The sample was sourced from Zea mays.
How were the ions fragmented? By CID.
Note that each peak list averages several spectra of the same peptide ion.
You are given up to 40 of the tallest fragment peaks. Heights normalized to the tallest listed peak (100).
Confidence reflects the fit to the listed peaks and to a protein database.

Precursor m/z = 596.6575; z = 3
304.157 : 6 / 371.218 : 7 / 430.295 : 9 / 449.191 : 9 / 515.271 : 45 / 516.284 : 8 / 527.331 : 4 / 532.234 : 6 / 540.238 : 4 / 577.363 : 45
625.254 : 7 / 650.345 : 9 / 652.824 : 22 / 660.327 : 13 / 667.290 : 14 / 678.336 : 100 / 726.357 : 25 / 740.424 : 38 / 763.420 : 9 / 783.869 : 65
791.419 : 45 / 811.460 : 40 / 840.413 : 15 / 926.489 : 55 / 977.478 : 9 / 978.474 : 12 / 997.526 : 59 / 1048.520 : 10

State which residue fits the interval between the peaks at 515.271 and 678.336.
The two peaks differ by 163.065; this matches tyrosine (Y), residue mass 163.063.

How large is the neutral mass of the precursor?
1786.951 Da, which is the difference m/z − 1.00728 multiplied by 3.

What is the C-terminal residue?
Lysine, written K.

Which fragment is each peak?
ion	m/z
y4	430.295
y5	577.363
y6	740.424
y7	811.460
y8	926.489
y9	997.526
b5	515.271
b6	678.336
b7	791.419
b9	977.478
b10	1048.520
b6-H2O	660.327
a6	650.345
a7	763.420
internal GDLY	449.191

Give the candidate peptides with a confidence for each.
KTGDLYIADAYFGLLK - near certain

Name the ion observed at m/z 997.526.
The annotation at m/z 997.526 is y9, which stands for the last 9 residues (ADAYFGLLK), charge 1+.

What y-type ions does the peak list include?
y4, y5, y6, y7, y8 and y9.

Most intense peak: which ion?
Ion b6 is the peak at m/z 678.336: the first 6 residues (KTGDLY), charge 1+.